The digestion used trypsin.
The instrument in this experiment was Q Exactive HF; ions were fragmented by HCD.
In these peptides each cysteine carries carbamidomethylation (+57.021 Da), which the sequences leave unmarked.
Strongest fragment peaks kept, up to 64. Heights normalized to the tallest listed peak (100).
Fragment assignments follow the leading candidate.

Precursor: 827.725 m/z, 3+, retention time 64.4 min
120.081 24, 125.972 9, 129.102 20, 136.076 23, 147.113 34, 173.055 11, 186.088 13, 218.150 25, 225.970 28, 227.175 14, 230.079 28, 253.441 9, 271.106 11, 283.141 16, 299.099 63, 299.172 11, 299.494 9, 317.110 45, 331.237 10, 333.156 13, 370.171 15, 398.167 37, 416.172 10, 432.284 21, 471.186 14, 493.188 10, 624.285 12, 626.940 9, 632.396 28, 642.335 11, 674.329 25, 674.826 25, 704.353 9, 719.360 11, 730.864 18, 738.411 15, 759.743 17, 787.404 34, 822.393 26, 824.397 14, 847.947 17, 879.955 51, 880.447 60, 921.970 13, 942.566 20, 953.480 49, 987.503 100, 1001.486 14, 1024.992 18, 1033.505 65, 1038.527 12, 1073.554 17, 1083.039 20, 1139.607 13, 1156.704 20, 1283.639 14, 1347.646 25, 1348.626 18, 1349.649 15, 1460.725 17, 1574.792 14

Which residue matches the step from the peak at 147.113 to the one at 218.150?
The step is 71.037; alanine (A) has residue mass 71.037 and matches it.

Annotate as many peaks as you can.
| m/z | ion |
|---|---|
| 147.113 | y(1) +K |
| 218.150 | y(2) +A |
| 331.237 | y(3) +L |
| 432.284 | y(4) +T |
| 632.396 | y(6) +SL |
| 1347.646 | y(12) |
| 674.329 | y(12)^2+ |
| 1460.725 | y(13) +L |
| 730.864 | y(13)^2+ |
| 787.404 | y(14)^2+ +L |
| 879.955 | y(16)^2+ +GQ |
| 953.480 | y(17)^2+ +F |
| 1033.505 | y(18)^2+ +C |
| 1083.039 | y(19)^2+ +V |
| 173.055 | b(2) +DG |
| 230.079 | b(3) +G |
| 317.110 | b(4) +S |
| 416.172 | b(5) +V |
| 129.102 | y(1)-H2O |
| 1283.639 | y(12)-CH4SO |
| 847.947 | y(16)-CH4SO^2+ |
| 1024.992 | y(18)-NH3^2+ |
| 299.099 | b(4)-H2O |
| 398.167 | b(5)-H2O |
| 186.088 | int(GQ) |
| 227.175 | int(LL) |
| 299.172 | int(GQL) |
| 333.156 | int(FGQ) |
| 493.188 | int(CFGQ) |
| 120.081 | imm(F) |
| 674.826 | y(12)^2+ M+1 |

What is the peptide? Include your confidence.
DGGSVCFGQLLGM(+15.99)CDHVSLTLAK - very strong

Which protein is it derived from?
Proline dehydrogenase (prodh2, A0A8D3B252), residues 383 to 405 (other genes whose proteins hold it: 1).

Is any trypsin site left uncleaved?
No missed cleavages.

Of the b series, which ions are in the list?
b2, b3, b4 and b5.

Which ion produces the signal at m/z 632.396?
m/z 632.396, ion y(6), the last 6 residues (SLTLAK), charge 1+.